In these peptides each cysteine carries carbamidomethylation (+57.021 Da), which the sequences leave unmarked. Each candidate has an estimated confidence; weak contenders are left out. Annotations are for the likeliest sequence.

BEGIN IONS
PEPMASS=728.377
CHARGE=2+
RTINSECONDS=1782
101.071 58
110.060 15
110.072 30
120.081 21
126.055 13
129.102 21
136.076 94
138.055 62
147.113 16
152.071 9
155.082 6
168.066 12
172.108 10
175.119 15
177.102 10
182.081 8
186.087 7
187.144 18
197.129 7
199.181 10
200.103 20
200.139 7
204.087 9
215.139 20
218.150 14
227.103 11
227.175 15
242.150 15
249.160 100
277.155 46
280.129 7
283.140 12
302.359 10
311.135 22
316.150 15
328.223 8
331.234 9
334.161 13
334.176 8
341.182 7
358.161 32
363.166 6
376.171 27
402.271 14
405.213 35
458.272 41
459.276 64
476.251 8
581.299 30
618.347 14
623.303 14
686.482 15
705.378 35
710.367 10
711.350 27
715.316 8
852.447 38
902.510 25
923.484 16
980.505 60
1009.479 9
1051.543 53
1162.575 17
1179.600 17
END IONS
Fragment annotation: y1 147.113 | y2 218.150 | y3 331.234 | y4 402.271 | y6 618.347 | y7 705.378 | y8 852.447 | y9 923.484 | y10 980.505 | y11 1051.543 | y12 1179.600 | b2 277.155 | b3 405.213 | b4 476.251 | y1-H2O 129.102 | y2-H2O 200.139 | y12-NH3 1162.575 | y12-H2O²⁺ 581.299 | a2 249.160 | internal-QA-CO 172.108 | internal-QA 200.103 | internal-LQ 242.150 | internal-GAFS 363.166 | immonium Q 101.071 | immonium F 120.081 | immonium Y 136.076
Ranked matches:
1) YLQAGAFSSEALAK	99%
PTMs: none; Molecular formula: C66H102N16O21; Theoretical neutral mass: 1454.7405 Da; Explained intensity: 54%; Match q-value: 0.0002; Measured neutral mass: 1454.739 Da; Order not shown by the fragments: Y1-L2, S9-E10

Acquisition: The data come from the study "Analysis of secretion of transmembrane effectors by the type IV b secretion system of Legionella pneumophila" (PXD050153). Sampled organism(s): Legionella pneumophila. Enzyme used for proteolysis: trypsin. Note that the data were acquired on Q Exactive with HCD fragmentation.